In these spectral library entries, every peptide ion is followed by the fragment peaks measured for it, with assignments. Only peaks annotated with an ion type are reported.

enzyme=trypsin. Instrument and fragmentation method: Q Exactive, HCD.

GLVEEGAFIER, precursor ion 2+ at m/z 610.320
{120.081, 13} <immonium F>
{143.118, 65} <a2>
{171.113, 63} <b2>
{175.119, 30} <y1>
{270.180, 22} <b3>
{276.134, 5} <internal GAF>
{287.134, 4} <y2-NH3>
{298.103, 7} <internal EEG-H2O>
{304.161, 15} <y2>
{316.114, 4} <internal EEG>
{358.160, 5} <internal VEE>
{400.223, 5} <y3-NH3>
{417.246, 13} <y3>
{564.313, 27} <y4>
{635.355, 13} <y5>
{692.371, 91} <y6>
{803.399, 12} <b8>
{821.415, 80} <y7>
{932.444, 15} <y8-H2O>
{950.456, 100} <y8>
{1049.524, 26} <y9>
Estimated probability: 99%

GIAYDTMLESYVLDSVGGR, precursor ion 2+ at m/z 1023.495
{136.075, 45} <immonium Y>
{143.118, 39} <a2>
{158.094, 8} <y1-NH3>
{171.113, 60} <b2>
{175.119, 21} <y1>
{207.112, 16} <internal AY-CO>
{232.140, 9} <y2>
{235.107, 15} <internal AY>
{242.149, 79} <b3>
{243.132, 9} <internal LE>
{289.162, 36} <y3>
{350.132, 24} <internal AYD>
{380.143, 18} <internal YDT>
{388.227, 8} <y4>
{451.181, 10} <internal AYDT>
{475.262, 95} <y5>
{590.289, 36} <y6>
{621.280, 11} <b6>
{703.374, 45} <y7>
{734.316, 11} <b7-H2O>
{802.433, 44} <y8>
{965.503, 53} <y9>
{1052.533, 96} <y10>
{1181.578, 100} <y11>
{1294.666, 81} <y12>
{1425.711, 39} <y13>
{1526.742, 33} <y14>
{1641.763, 27} <y15>
Estimated probability: 99%

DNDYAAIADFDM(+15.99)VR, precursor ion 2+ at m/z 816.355
{120.081, 5} <immonium F>
{136.075, 33} <immonium Y>
{175.119, 25} <y1>
{202.081, 6} <a2>
{207.112, 5} <internal YA-CO>
{212.066, 7} <b2-H2O>
{230.077, 46} <b2>
{235.108, 12} <internal YA>
{251.102, 13} <internal DY-CO>
{274.187, 6} <y2>
{279.096, 8} <internal DY>
{306.145, 8} <internal YAA>
{327.092, 10} <b3-H2O>
{328.076, 21} <b3-NH3>
{345.103, 100} <b3>
{350.135, 13} <internal DYA>
{357.223, 19} <y3-CH4SO>
{393.138, 8} <internal NDY>
{421.225, 12} <y3>
{472.251, 6} <y4-CH4SO>
{480.170, 11} <a4>
{491.140, 10} <b4-NH3>
{508.163, 10} <b4>
{536.251, 5} <y4>
{561.192, 5} <b5-H2O>
{562.175, 13} <b5-NH3>
{579.202, 12} <b5>
{619.317, 32} <y5-CH4SO>
{633.212, 9} <b6-NH3>
{650.237, 16} <b6>
{683.316, 30} <y5>
{734.343, 25} <y6-CH4SO>
{798.343, 24} <y6>
{805.382, 72} <y7-CH4SO>
{869.382, 61} <y7>
{918.464, 43} <y8-CH4SO>
{982.461, 33} <y8>
{989.505, 57} <y9-CH4SO>
{1053.498, 30} <y9>
{1060.536, 35} <y10-CH4SO>
{1124.540, 22} <y10>
{1223.595, 9} <y11-CH4SO>
Estimated probability: 99%

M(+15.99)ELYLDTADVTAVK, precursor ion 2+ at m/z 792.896
{129.102, 22} <y1-H2O>
{130.086, 13} <y1-NH3>
{136.076, 48} <immonium Y>
{147.113, 24} <y1>
{201.123, 5} <internal VT>
{213.086, 9} <b2-CH4SO>
{246.181, 11} <y2>
{249.090, 24} <a2>
{249.159, 9} <internal LY-CO>
{259.074, 23} <b2-H2O>
{277.085, 76} <b2>
{277.156, 6} <internal LY>
{317.217, 11} <y3>
{326.171, 26} <b3-CH4SO>
{362.175, 7} <a3>
{372.158, 8} <b3-H2O>
{387.187, 6} <internal TADV>
{390.169, 100} <b3>
{418.265, 19} <y4>
{517.336, 17} <y5>
{553.232, 10} <b4>
{632.358, 8} <y6>
{703.396, 7} <y7>
{804.447, 15} <y8>
{919.472, 24} <y9>
{1032.556, 27} <y10>
{1195.612, 25} <y11>
{1308.701, 6} <y12>
Estimated probability: 99%